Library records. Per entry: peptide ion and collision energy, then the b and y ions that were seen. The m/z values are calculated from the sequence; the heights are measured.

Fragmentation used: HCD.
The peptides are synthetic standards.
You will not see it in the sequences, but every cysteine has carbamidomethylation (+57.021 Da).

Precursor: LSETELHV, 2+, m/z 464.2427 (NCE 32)
[118.086,20] [y1+], [201.123,25] [b2+], [255.145,100] [y2+],
[368.229,21] [y3+], [497.272,8] [y4+], [598.320,33] [y5+],
[727.362,35] [y6+], [814.394,81] [y7+]

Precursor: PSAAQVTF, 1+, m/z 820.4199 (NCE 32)
[166.086,4] [y1+], [185.092,13] [b2+], [256.129,49] [b3+],
[267.134,11] [y2+], [327.166,60] [b4+], [455.225,100] [b5+],
[554.293,48] [b6+], [655.341,9] [b7+]

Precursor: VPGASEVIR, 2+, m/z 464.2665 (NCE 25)
[197.128,3] [b2+], [414.732,100] [y8++], [603.346,3] [y5+],
[674.383,2] [y6+], [731.405,13] [y7+], [828.457,5] [y8+]

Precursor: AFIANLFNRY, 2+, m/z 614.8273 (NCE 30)
[219.113,27] [b2+], [332.197,29] [b3+], [338.182,7] [y2+],
[403.234,6] [b4+], [413.714,3] [y6++], [452.225,28] [y3+],
[517.277,8] [b5+], [599.294,100] [y4+], [712.378,41] [y5+],
[826.421,89] [y6+], [897.458,90] [y7+]

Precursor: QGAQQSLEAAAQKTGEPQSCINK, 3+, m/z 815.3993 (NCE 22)
[257.124,24] [b3+], [385.183,6] [b4+], [423.711,24] [y7++],
[631.314,12] [y11++], [695.343,18] [y12++], [706.860,6] [b14++],
[730.862,29] [y13++], [766.380,18] [y14++], [799.892,24] [b16++],
[801.899,29] [y15++], [846.414,41] [y7+], [866.420,53] [y16++],
[922.962,35] [y17++], [966.478,100] [y18++], [1030.507,65] [y19++],
[1032.478,12] [y9+], [1094.537,35] [y20++], [1130.055,18] [y21++],
[1133.526,12] [y10+], [1158.566,18] [y22++]

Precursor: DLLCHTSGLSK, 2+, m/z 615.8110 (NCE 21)
[147.113,10] [y1+], [229.118,41] [b2+], [234.145,24] [y2+],
[342.202,24] [b3+], [347.229,3] [y3+], [365.198,2] [y7++],
[404.250,6] [y4+], [445.213,35] [y8++], [491.282,13] [y5+],
[501.755,100] [y9++], [542.758,2] [b10++], [558.298,58] [y10++],
[592.330,26] [y6+], [639.292,15] [b5+], [729.389,44] [y7+],
[740.340,11] [b6+], [827.372,4] [b7+], [884.393,5] [b8+],
[889.420,57] [y8+], [997.477,21] [b9+], [1002.504,18] [y9+],
[1084.509,13] [b10+]

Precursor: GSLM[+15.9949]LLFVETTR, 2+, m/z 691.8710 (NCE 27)
[175.119,3] [y1+], [258.145,11] [b3+], [276.167,3] [y2+],
[377.214,10] [y3+], [405.180,18] [b4+], [506.257,27] [y4+],
[518.264,16] [b5+], [563.302,8] [y9++], [605.325,37] [y5+],
[619.844,6] [y10++], [631.348,10] [b6+], [752.394,100] [y6+],
[778.417,4] [b7+], [865.478,66] [y7+], [877.485,3] [b8+],
[978.562,45] [y8+], [1125.597,14] [y9+]

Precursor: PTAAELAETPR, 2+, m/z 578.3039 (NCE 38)
[175.119,21] [y1+], [199.108,52] [b2+], [270.145,42] [b3+],
[272.172,33] [y2+], [341.182,19] [b4+], [373.219,39] [y3+],
[470.225,12] [b5+], [502.262,18] [y4+], [573.299,58] [y5+],
[583.309,3] [b6+], [686.383,71] [y6+], [815.426,51] [y7+],
[886.463,61] [y8+], [957.500,100] [y9+], [1058.548,71] [y10+]

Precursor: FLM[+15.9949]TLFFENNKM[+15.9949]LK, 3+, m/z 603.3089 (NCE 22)
[147.113,2] [y1+], [261.160,21] [b2+], [382.210,1] [y6++],
[408.195,5] [b3+], [509.243,2] [b4+], [520.266,2] [y8++],
[593.800,16] [y9++], [622.327,2] [b5+], [650.342,7] [y10++],
[700.866,34] [y11++], [769.395,1] [b6+], [774.383,100] [y12++],
[830.925,15] [y13++], [892.456,1] [y7+], [1039.524,1] [y8+]

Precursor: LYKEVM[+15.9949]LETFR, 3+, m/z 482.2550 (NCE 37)
[175.119,67] [y1+], [277.155,9] [b2+], [322.187,27] [y2+],
[390.702,1] [b6++], [423.235,100] [y3+], [552.278,81] [y4+],
[584.805,18] [y9++], [633.361,13] [b5+], [665.362,97] [y5+],
[780.396,6] [b6+], [812.397,16] [y6+], [911.466,16] [y7+],
[1040.508,21] [y8+]

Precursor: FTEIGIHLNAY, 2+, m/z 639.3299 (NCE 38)
[182.081,100] [y1+], [249.123,85] [b2+], [253.118,29] [y2+],
[367.161,6] [y3+], [378.166,32] [b3+], [480.245,6] [y4+],
[548.271,9] [b5+], [617.304,88] [y5+], [730.388,6] [y6+],
[787.410,35] [y7+], [798.414,15] [b7+], [900.494,24] [y8+],
[911.499,3] [b8+], [1025.542,6] [b9+], [1029.536,15] [y9+],
[1130.584,9] [y10+]

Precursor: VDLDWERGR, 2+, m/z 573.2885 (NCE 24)
[175.119,1] [y1+], [215.103,1] [b2+], [232.140,1] [y2+],
[352.185,37] [y5++], [388.242,6] [y3+], [409.699,3] [y6++],
[443.214,2] [b4+], [466.241,100] [y7++], [523.754,2] [y8++],
[758.336,1] [b6+], [914.437,1] [b7+]

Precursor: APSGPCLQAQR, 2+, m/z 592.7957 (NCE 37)
[169.097,26] [b2+], [175.119,20] [y1+], [256.129,7] [b3+],
[303.178,9] [y2+], [313.151,7] [b4+], [374.215,24] [y3+],
[388.198,3] [y6++], [436.724,35] [y7++], [465.235,8] [y8++],
[502.273,35] [y4+], [508.751,3] [y9++], [557.277,22] [y10++],
[615.357,34] [y5+], [775.388,33] [y6+], [811.377,1] [b8+],
[872.441,47] [y7+], [929.462,62] [y8+], [1016.494,100] [y9+],
[1113.547,5] [y10+]